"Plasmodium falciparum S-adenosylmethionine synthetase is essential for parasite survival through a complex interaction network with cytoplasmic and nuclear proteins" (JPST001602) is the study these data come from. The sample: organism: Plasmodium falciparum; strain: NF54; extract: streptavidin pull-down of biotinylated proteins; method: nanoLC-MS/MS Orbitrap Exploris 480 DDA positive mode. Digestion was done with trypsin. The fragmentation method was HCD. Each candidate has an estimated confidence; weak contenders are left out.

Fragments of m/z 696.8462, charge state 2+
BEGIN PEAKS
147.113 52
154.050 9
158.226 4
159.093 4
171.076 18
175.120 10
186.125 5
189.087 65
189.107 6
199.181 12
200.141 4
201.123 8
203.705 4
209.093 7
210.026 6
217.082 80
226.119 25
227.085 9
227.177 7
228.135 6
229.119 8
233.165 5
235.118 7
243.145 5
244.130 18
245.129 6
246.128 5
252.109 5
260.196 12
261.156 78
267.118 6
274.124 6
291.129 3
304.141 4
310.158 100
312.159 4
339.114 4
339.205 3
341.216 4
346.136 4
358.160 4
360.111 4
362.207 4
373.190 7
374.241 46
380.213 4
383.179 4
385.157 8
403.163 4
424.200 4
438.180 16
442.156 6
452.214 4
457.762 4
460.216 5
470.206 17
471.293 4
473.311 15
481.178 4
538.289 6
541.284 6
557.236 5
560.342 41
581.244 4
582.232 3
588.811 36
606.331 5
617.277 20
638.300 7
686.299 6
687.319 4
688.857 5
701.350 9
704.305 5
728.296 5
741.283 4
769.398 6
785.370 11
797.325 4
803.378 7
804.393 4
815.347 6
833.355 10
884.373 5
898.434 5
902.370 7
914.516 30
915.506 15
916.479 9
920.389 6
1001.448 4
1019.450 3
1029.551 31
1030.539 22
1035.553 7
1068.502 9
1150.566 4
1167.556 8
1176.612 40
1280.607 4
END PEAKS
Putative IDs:
#1 SEFDK[Biotin]SVLNK: 0.90
Share of listed intensity explained: 53%
Bond coverage: 8 of 9
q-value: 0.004
Stretches of unproven order: S1-E2
Fragment matches: 147.113 [y1], 189.087 [a2], 200.141 [internal LN-CO], 217.082 [b2], 228.135 [internal LN], 243.145 [y2-H2O], 244.130 [y2-NH3], 261.156 [y2], 346.136 [b3-H2O], 374.241 [y3], 457.762 [y6^2], 470.206 [internal DK[Biotin]], 473.311 [y4], 541.284 [internal K[Biotin]SV], 557.236 [internal DK[Biotin]S], 560.342 [y5], 588.811 [y8^2], 617.277 [internal FDK[Biotin]], 704.305 [internal FDK[Biotin]S], 815.347 [b5-H2O], 833.355 [b5], 902.370 [b6-H2O], 914.516 [y6], 920.389 [b6], 1001.448 [b7-H2O], 1019.450 [b7], 1029.551 [y7], 1176.612 [y8]